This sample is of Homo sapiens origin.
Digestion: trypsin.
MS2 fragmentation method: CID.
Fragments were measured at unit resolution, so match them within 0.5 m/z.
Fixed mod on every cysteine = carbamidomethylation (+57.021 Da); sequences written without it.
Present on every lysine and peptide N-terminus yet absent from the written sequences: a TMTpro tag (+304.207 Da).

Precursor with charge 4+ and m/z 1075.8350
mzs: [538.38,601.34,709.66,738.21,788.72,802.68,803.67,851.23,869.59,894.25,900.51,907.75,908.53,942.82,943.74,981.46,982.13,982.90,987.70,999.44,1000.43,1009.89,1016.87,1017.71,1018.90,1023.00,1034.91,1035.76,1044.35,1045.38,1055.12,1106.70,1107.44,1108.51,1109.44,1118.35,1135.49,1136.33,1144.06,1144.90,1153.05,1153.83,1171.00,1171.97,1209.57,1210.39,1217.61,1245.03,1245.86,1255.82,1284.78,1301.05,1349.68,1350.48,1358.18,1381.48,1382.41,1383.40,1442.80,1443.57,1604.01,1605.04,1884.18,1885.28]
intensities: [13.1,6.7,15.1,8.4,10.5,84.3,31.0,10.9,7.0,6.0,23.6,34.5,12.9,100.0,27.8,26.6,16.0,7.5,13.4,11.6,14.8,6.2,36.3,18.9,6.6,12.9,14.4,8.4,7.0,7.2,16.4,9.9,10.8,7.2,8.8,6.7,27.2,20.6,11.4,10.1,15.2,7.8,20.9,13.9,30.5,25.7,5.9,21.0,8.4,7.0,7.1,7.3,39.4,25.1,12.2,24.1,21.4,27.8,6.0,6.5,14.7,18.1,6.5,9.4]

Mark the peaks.
538.38 (y2) | 869.59 (y5) | 1884.18 (y11) | 1034.91 (y13^2+) | 1106.70 (y15^2+) | 1135.49 (y16^2+) | 1171.00 (y17^2+) | 1301.05 (y19^2+) | 1349.68 (y20^2+) | 601.34 (b5^2+) | 709.66 (b7^2+) | 1604.01 (b9) | 802.68 (b9^2+) | 851.23 (b10^2+) | 907.75 (b11^2+) | 981.46 (b12^2+) | 1016.87 (b13^2+) | 1045.38 (b14^2+) | 1153.05 (b17^2+) | 1209.57 (b18^2+) | 738.21 (b8^2+ or y15^3+) | 942.82 (y21^3+ or y11^2+) | 1144.06 (b17-NH3^2+ or b17-H2O^2+) | 1605.04 (b9 isotope) | 1885.28 (y11 isotope)

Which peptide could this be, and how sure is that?
TKEYASEGEPLFAGGSAIPKEENLSEDSK, confident, 99%

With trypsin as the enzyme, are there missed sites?
It contains 2, located after K2 and K20.

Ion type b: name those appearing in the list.
b5, b7, b9, b10, b11, b12, b13, b14, b17 and b18.

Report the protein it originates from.
Sex comb on midleg-like protein 2 (SCML2, Q9UQR0), residues 517 to 545.